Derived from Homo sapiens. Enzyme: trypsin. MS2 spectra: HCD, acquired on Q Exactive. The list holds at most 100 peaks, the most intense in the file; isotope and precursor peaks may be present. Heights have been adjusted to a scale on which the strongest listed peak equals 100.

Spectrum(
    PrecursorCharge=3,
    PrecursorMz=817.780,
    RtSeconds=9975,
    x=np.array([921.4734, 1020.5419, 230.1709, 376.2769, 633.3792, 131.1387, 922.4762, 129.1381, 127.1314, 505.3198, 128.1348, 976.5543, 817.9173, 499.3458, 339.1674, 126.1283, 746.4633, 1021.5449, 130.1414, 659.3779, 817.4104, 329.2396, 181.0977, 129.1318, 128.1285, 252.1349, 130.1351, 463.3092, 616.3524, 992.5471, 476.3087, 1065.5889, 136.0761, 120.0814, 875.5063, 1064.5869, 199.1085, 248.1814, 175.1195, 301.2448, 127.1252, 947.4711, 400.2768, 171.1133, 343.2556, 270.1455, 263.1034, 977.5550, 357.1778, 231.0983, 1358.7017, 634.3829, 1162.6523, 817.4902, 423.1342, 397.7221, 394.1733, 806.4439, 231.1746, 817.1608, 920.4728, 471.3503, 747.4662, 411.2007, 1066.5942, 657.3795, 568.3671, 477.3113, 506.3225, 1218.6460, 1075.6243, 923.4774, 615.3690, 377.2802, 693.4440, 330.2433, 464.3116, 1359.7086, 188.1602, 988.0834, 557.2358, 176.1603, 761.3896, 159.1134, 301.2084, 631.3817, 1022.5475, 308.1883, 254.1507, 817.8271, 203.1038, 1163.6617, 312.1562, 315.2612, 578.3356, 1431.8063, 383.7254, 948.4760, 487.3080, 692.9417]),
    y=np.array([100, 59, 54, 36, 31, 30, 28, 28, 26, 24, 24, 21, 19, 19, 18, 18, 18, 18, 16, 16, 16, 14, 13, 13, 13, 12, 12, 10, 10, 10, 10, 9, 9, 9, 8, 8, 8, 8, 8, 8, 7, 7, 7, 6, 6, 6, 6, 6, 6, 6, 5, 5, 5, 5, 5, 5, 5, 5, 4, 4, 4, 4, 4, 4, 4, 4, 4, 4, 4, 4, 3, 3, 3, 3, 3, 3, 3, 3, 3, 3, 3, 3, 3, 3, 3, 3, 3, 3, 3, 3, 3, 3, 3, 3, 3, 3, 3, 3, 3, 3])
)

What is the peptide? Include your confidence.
{"(+229.16)-LGVC(+57.02)FDVPTASVTEIQEK(+229.16)": 0.99}

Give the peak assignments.
* 376.2769 = y1
* 505.3198 = y2
* 633.3792 = y3
* 746.4633 = y4
* 875.5063 = y5
* 976.5543 = y6
* 1075.6243 = y7
* 1162.6523 = y8
* 1431.8063 = y11
* 343.2556 = b1
* 400.2768 = b2
* 499.3458 = b3
* 659.3779 = b4
* 806.4439 = b5
* 921.4734 = b6
* 1020.5419 = b7
* 1218.6460 = b9
* 487.3080 = y2-H2O
* 615.3690 = y3-H2O
* 616.3524 = y3-NH3
* 308.1883 = y3-H2O^2+
* 1358.7017 = b11-H2O
* 315.2612 = a1
* 471.3503 = a3
* 631.3817 = a4
* 992.5471 = a7
* 171.1133 = int(PT-CO)
* 181.0977 = int(PT-H2O)
* 199.1085 = int(PT)
* 203.1038 = int(TE-CO)
* 231.0983 = int(TE)
* 252.1349 = int(PTA-H2O)
* 263.1034 = int(FD)
* 270.1455 = int(PTA)
* 312.1562 = int(DVP)
* 357.1778 = int(PTAS)
* 423.1342 = int(C(+57.02)FD)
* 120.0814 = imm. F
* 230.1709 = cleaved tag
* 126.1283 = reporter ion
* 127.1252 = reporter ion
* 127.1314 = reporter ion
* 128.1285 = reporter ion
* 128.1348 = reporter ion
* 129.1318 = reporter ion
* 129.1381 = reporter ion
* 130.1351 = reporter ion
* 130.1414 = reporter ion
* 131.1387 = reporter ion
* 231.1746 = cleaved tag iso1
* 377.2802 = y1 iso1
* 506.3225 = y2 iso1
* 634.3829 = y3 iso1
* 747.4662 = y4 iso1
* 922.4762 = b6 iso1
* 923.4774 = b6 iso2
* 977.5550 = y6 iso1
* 1021.5449 = b7 iso1
* 1022.5475 = b7 iso2
* 1163.6617 = y8 iso1
* 1359.7086 = b11-H2O iso1

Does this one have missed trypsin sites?
Zero missed sites.

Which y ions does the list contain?
y1, y2, y3, y4, y5, y6, y7, y8 and y11.

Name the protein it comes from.
Nucleolar RNA helicase 2 (DDX21, Q9NR30), residues 679 to 696.